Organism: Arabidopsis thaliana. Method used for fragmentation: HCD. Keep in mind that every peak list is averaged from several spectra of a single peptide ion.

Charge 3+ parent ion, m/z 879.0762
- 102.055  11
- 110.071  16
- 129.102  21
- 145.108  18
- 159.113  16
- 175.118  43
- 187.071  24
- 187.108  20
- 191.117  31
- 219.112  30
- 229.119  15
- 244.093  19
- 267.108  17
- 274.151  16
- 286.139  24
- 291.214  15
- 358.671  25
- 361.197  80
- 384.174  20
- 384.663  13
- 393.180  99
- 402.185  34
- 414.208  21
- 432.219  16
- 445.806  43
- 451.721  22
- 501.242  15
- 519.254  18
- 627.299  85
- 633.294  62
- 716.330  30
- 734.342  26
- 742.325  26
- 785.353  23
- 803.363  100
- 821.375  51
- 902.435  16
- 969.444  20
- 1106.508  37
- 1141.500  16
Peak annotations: b7-H2O = 803.363; y4 = 627.299; y2 = 361.197; b5 = 633.294; b7 = 821.375; y1 = 175.118; b10 = 1106.508; internal FA-CO = 191.117; internal FA = 219.112; b6-H2O = 716.330; b6 = 734.342; y5 = 742.325; internal EG = 187.071; internal VEG = 286.139; y14-NH3^2+ = 785.353; b3-H2O = 414.208; internal SV = 187.108; y7 = 969.444; internal QD = 244.093; b4 = 519.254; intact tag = 145.108; internal HE = 267.108; b3 = 432.219; immonium H = 110.071; y9 = 1141.500; b8-H2O = 902.435; internal SV-CO = 159.113; b1 = 274.151; b4-H2O = 501.242; internal VE = 229.119; immonium E = 102.055
Sequence: [iTRAQ4plex]-EGTSNTSVEGVFAAGDVQDHEWR [near certain, 99%]
Modifications: an iTRAQ 4-plex tag on the N-terminus; Molecular formula: C109[13C]3H167N32[15N]O41; Intensity explained: 76%; Cleavages seen: 13 of 22